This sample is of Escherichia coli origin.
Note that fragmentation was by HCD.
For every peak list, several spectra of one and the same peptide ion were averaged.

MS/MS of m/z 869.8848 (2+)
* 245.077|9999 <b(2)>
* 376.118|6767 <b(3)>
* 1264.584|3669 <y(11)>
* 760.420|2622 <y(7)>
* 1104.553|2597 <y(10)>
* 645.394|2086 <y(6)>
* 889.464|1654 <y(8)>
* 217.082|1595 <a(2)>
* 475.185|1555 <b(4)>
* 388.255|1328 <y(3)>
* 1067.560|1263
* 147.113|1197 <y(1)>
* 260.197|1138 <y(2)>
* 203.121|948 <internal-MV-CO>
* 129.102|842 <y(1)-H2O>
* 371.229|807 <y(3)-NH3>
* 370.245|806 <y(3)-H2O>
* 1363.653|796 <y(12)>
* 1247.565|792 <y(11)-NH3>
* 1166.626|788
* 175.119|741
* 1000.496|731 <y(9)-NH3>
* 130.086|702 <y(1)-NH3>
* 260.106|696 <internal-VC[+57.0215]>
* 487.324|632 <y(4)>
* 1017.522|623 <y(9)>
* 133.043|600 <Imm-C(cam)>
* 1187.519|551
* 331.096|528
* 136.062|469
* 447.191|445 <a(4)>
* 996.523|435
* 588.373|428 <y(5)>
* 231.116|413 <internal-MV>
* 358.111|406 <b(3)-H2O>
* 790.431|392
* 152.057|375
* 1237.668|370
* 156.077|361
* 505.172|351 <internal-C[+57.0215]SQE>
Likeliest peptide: DEMVC[+57.0215]SQEN[+0.9840]GTVQIK (high, 99%)
Modifications: carbamidomethylation on C5 and deamidation on N9 | Intensity explained: 88% | Backbone bonds with an ion: 13 of 14